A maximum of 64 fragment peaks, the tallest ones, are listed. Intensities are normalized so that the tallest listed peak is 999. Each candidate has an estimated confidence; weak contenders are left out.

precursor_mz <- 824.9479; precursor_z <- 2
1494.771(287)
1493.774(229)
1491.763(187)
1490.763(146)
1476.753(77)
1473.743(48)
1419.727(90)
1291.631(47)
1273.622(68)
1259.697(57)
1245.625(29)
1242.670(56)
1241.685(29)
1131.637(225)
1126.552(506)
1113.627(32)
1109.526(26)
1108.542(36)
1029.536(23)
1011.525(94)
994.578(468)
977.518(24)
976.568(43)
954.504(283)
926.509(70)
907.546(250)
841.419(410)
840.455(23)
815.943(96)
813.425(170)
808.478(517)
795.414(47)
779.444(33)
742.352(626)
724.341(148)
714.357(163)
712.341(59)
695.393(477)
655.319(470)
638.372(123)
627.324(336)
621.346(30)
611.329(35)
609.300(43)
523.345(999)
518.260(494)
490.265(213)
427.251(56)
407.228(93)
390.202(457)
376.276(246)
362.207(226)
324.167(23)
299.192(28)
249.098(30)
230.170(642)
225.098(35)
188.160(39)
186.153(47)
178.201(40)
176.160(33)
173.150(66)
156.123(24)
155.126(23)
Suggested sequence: [TMT6plex]-C[Carbamidomethyl]QHSVLGDFK[TMT6plex], confident
Mass error: +0.2 ppm
Explained intensity: 83%
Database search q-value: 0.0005
Protein match: Glycine N-methyltransferase (Gnmt, Q9QXF8)
Order not fixed by the main ion series: none
Ions assigned:
225.098	int(HS)
230.170	cleaved tag
324.167	int(HSV)
362.207	a(1)
376.276	y(1)
390.202	b(1)
490.265	a(2)
518.260	b(2)
523.345	y(2)
621.346	y(3)-NH3
627.324	a(3)
638.372	y(3)
655.319	b(3)
695.393	y(4)
714.357	a(4)
724.341	b(4)-H2O
742.352	b(4)
808.478	y(5)
813.425	a(5)
815.943	prec-H2O 2+
841.419	b(5)
907.546	y(6)
926.509	a(6)
954.504	b(6)
976.568	y(7)-H2O
994.578	y(7)
1011.525	b(7)
1108.542	b(8)-H2O
1109.526	b(8)-NH3
1113.627	y(8)-H2O
1126.552	b(8)
1131.637	y(8)
1241.685	y(9)-H2O
1242.670	y(9)-NH3
1245.625	a(9)
1259.697	y(9)
1273.622	b(9)

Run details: The sample was prepared from Mus musculus. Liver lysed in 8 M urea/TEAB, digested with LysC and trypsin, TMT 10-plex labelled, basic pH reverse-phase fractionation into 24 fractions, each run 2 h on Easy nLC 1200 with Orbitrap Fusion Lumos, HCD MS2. Experimental condition: run type: fraction series; material: liver; genotype: Hlcs floxed; time: 24 h fasted; tmt mix: eGFP-injected control and iCre-injected Hlcs liver knockout; fraction: 5. Proteins were subjected to digestion with trypsin. Note that the data were acquired on Orbitrap Fusion Lumos with HCD fragmentation.